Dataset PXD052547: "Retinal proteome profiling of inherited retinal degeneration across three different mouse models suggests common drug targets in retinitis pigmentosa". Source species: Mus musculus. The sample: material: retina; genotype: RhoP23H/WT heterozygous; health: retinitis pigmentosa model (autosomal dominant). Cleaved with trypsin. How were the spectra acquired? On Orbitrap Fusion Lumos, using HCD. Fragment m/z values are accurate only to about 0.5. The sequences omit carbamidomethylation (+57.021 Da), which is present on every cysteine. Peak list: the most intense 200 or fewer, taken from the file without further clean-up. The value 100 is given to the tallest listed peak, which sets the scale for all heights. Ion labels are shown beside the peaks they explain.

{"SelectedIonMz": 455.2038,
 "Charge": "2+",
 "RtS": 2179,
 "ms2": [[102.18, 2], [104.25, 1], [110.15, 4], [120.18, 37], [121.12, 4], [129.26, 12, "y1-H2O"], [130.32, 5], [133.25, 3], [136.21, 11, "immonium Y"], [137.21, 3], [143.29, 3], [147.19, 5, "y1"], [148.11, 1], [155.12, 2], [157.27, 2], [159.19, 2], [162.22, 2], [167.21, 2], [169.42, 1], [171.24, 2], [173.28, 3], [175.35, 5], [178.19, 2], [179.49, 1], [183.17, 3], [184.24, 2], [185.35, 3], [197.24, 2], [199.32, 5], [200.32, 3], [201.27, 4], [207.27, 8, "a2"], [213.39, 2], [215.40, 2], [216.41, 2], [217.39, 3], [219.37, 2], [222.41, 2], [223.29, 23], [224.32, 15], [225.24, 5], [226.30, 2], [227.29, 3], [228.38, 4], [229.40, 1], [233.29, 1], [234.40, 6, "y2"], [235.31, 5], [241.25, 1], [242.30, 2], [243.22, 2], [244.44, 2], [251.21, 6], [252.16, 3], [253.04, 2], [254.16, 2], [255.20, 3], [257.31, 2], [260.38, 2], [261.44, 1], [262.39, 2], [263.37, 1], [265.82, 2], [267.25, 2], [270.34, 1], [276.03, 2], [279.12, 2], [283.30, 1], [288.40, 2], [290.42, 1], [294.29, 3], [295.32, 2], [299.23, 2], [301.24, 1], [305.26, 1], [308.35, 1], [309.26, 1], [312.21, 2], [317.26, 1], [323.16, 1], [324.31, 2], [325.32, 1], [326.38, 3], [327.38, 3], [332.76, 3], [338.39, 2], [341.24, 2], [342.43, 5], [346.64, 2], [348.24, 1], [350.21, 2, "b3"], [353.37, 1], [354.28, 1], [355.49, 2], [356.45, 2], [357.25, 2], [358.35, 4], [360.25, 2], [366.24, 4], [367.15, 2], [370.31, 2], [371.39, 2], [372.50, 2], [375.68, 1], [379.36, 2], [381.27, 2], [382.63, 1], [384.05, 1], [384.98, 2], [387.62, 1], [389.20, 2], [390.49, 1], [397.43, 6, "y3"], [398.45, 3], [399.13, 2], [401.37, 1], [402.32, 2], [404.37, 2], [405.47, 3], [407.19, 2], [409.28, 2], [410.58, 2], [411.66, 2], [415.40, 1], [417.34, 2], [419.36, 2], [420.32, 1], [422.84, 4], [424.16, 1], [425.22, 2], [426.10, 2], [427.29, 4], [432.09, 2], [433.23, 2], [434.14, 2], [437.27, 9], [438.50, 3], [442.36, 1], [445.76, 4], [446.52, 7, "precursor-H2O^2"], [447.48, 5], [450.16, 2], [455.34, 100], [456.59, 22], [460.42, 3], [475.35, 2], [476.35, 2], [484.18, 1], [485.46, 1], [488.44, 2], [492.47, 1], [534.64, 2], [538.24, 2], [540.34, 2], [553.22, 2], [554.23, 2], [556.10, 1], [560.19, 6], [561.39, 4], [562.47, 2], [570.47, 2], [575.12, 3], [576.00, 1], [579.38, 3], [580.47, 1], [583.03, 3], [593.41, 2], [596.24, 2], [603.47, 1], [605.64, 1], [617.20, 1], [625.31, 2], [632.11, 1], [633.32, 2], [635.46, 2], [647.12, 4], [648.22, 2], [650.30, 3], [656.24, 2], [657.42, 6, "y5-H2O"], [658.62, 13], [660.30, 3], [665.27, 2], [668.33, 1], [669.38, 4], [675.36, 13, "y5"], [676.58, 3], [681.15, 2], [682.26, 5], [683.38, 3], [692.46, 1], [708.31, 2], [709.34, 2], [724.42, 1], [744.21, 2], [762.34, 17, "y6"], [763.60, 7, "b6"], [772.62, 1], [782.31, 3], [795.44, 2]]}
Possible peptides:
1. FSDYYSK: 0.99
PTMs: none
Elemental formula: C43H56N8O14
Theoretical neutral mass: 908.3916 Da
Precursor mass error: +1.6 ppm
From protein: Potassium voltage-gated channel subfamily V member 2 (Kcnv2, Q8CFS6)
Stretches of unproven order: none